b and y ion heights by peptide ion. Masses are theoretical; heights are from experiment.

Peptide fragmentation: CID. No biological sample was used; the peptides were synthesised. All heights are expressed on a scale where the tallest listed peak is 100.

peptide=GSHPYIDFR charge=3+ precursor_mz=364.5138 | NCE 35
437.214 <100.0> <y3>,
328.164 <35.9> <b6++>,
322.187 <27.7> <y2>,
385.677 <14.0> <b7++>,
542.236 <10.6> <b5>,
550.298 <10.1> <y4>,
275.653 <8.7> <y4++>,
219.111 <8.4> <y3++>,
405.711 <7.2> <y6++>,
271.622 <4.7> <b5++>,
655.320 <4.7> <b6>,
175.119 <2.7> <y1>,
282.120 <2.6> <b3>,
459.211 <1.5> <b8++>,
474.240 <0.7> <y7++>,
517.756 <0.7> <y8++>,
161.597 <0.3> <y2++>,
357.184 <0.3> <y5++>,
379.172 <0.3> <b4>,
770.347 <0.3> <b7>,
145.061 <0.1> <b2>,
190.090 <0.1> <b4++>,
713.362 <0.1> <y5>,
141.563 <0.1> <b3++>,
810.414 <0.1> <y6>

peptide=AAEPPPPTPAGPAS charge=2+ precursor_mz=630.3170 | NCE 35
988.510 <100.0> <y11>,
499.251 <56.8> <y6>,
761.383 <56.8> <b8>,
794.404 <35.4> <y9>,
466.230 <25.4> <b5>,
272.124 <19.8> <b3>,
697.352 <16.3> <y8>,
563.282 <15.1> <b6>,
891.457 <12.6> <y10>,
929.473 <10.5> <b10>,
986.494 <7.1> <b11>,
331.161 <5.2> <y4>,
369.177 <4.2> <b4>,
600.299 <4.0> <y7>,
660.335 <2.8> <b7>,
274.140 <2.4> <y3>,
1154.584 <0.7> <b13>,
402.198 <0.6> <y5>,
858.436 <0.5> <b9>,
1117.552 <0.2> <y12>,
177.087 <0.1> <y2>,
1083.547 <0.1> <b12>

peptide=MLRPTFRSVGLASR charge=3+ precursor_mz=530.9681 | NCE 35
665.377 <100.0> <b12++>,
595.836 <85.9> <y11++>,
503.294 <85.8> <y5>,
689.394 <57.4> <y7>,
451.755 <43.4> <b7++>,
708.893 <34.3> <b13++>,
175.119 <28.7> <y1>,
629.858 <24.2> <b11++>,
602.362 <24.0> <y6>,
495.271 <23.5> <b8++>,
401.233 <22.8> <b3>,
746.402 <19.8> <b6>,
496.785 <19.0> <y9++>,
498.286 <16.9> <b4>,
673.886 <16.8> <y12++>,
573.316 <14.6> <b10++>,
245.132 <12.9> <b2>,
730.428 <11.4> <y13++>,
446.272 <10.5> <y4>,
423.251 <9.9> <y8++>,
333.188 <9.8> <y3>,
599.333 <9.4> <b5>,
547.309 <7.0> <y10++>,
201.120 <6.3> <b3++>,
345.201 <4.0> <y7++>,
262.151 <3.5> <y2>,
223.640 <3.4> <y4++>,
300.170 <1.8> <b5++>,
252.150 <1.5> <y5++>,
845.495 <1.4> <y8>,
989.535 <0.9> <b8>,
167.098 <0.6> <y3++>,
902.503 <0.3> <b7>,
1088.603 <0.2> <b9>,
1145.625 <0.2> <b10>,
1329.746 <0.1> <b12>,
1258.709 <0.1> <b11>,
1190.664 <0.1> <y11>

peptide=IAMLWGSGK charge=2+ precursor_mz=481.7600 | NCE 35
778.392 <100.0> <y7>,
534.267 <41.7> <y5>,
647.351 <32.5> <y6>,
185.128 <24.9> <b2>,
389.699 <21.2> <y7++>,
348.188 <17.8> <y4>,
849.429 <17.0> <y8>,
429.253 <15.3> <b4>,
316.169 <14.2> <b3>,
615.332 <9.7> <b5>,
291.166 <3.5> <y3>,
672.354 <2.6> <b6>,
425.218 <1.8> <y8++>,
759.386 <1.6> <b7>,
816.407 <1.5> <b8>,
204.134 <1.2> <y2>,
147.113 <0.4> <y1>,
324.179 <0.1> <y6++>,
267.637 <0.1> <y5++>

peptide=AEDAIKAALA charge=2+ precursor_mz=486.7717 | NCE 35
442.248 <100.0> <b9++>,
772.456 <85.2> <y8>,
500.235 <56.2> <b5>,
473.308 <55.6> <y5>,
770.404 <47.4> <b8>,
586.392 <38.4> <y6>,
883.488 <37.4> <b9>,
201.087 <37.0> <b2>,
387.151 <32.3> <b4>,
316.114 <19.3> <b3>,
203.139 <19.3> <y2>,
657.429 <18.7> <y7>,
699.367 <18.6> <b7>,
385.706 <14.1> <b8++>,
274.176 <12.8> <y3>,
345.213 <12.3> <y4>,
628.330 <9.7> <b6>,
451.253 <7.0> <y9++>,
329.218 <0.9> <y7++>,
237.158 <0.7> <y5++>,
901.499 <0.6> <y9>,
350.187 <0.5> <b7++>

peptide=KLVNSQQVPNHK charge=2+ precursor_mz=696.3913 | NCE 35
897.515 <100.0> <b8>,
495.267 <80.2> <y4>,
632.344 <55.9> <y11++>,
623.339 <35.2> <b11++>,
575.802 <19.0> <y10++>,
1051.528 <18.8> <y9>,
670.388 <15.2> <b6>,
594.336 <13.9> <y5>,
937.485 <13.2> <y8>,
1108.611 <11.2> <b10>,
798.447 <10.9> <b7>,
1150.596 <8.6> <y10>,
1245.670 <7.4> <b11>,
284.172 <7.2> <y2>,
341.255 <6.2> <b3>,
850.453 <5.4> <y7>,
722.394 <5.0> <y6>,
994.568 <3.0> <b9>,
1263.680 <2.8> <y11>,
526.268 <2.8> <y9++>,
398.215 <2.8> <y3>,
542.330 <2.7> <b5>,
455.298 <2.5> <b4>,
554.809 <2.3> <b10++>,
242.186 <1.2> <b2>,
449.261 <0.9> <b8++>,
469.246 <0.7> <y8++>,
425.730 <0.2> <y7++>,
361.701 <0.1> <y6++>

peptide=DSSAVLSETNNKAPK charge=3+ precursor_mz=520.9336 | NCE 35
679.867 <100.0> <y13++>,
600.833 <51.8> <y11++>,
551.299 <49.0> <y10++>,
636.351 <24.0> <y12++>,
660.320 <21.9> <b7>,
494.757 <20.2> <y9++>,
659.318 <18.7> <b13++>,
707.844 <7.5> <b14++>,
203.066 <6.0> <b2>,
451.241 <5.9> <y8++>,
460.204 <5.6> <b5>,
443.298 <4.3> <y4>,
244.166 <4.2> <y2>,
723.383 <4.1> <y14++>,
623.799 <4.1> <b12++>,
361.135 <3.0> <b4>,
573.288 <3.0> <b6>,
386.719 <2.5> <y7++>,
557.341 <1.9> <y5>,
290.098 <1.6> <b3>,
315.203 <1.6> <y3>,
279.174 <1.4> <y5++>,
336.195 <1.2> <y6++>,
772.431 <0.7> <y7>,
789.362 <0.5> <b8>,
901.474 <0.5> <y8>,
147.113 <0.5> <y1>,
158.105 <0.3> <y3++>,
222.152 <0.3> <y4++>,
890.410 <0.2> <b9>,
988.506 <0.2> <y9>,
1271.695 <0.1> <y12>,
1004.453 <0.1> <b10>,
1101.590 <0.1> <y10>,
1317.628 <0.1> <b13>,
1200.658 <0.1> <y11>

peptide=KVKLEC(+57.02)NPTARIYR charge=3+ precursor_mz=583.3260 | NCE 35
760.904 <100.0> <y12++>,
810.438 <79.5> <y13++>,
696.856 <72.7> <y11++>,
640.314 <40.2> <y10++>,
575.793 <14.8> <y9++>,
571.305 <13.1> <b10++>,
787.430 <6.2> <b13++>,
451.266 <4.4> <y3>,
598.392 <4.1> <b5>,
228.171 <3.5> <b2>,
438.756 <3.1> <y7++>,
356.266 <2.8> <b3>,
339.706 <2.5> <y5++>,
535.787 <1.8> <b9++>,
469.350 <1.8> <b4>,
705.898 <1.7> <b12++>,
990.548 <1.6> <y8>,
175.119 <1.6> <y1>,
304.187 <1.4> <y4++>,
379.715 <1.2> <b6++>,
758.423 <1.0> <b6>,
338.182 <1.0> <y2>,
226.137 <0.8> <y3++>,
779.452 <0.7> <y6>,
390.230 <0.7> <y6++>,
872.466 <0.6> <b7>,
678.405 <0.6> <y5>,
649.356 <0.6> <b11++>,
607.367 <0.6> <y4>,
485.263 <0.4> <b8++>,
876.505 <0.3> <y7>,
1070.566 <0.2> <b9>,
235.178 <0.1> <b4++>,
1141.603 <0.1> <b10>,
1150.579 <0.1> <y9>

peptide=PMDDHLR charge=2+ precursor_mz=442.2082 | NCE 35
425.262 <100.0> <y3>,
655.316 <83.0> <y5>,
288.203 <77.8> <y2>,
175.119 <30.3> <y1>,
393.682 <27.7> <y6++>,
459.154 <25.1> <b4>,
786.356 <24.4> <y6>,
344.127 <20.3> <b3>,
540.289 <13.5> <y4>,
229.101 <13.5> <b2>,
596.213 <11.6> <b5>,
709.297 <8.5> <b6>,
298.610 <8.5> <b5++>,
328.162 <8.0> <y5++>,
355.152 <7.7> <b6++>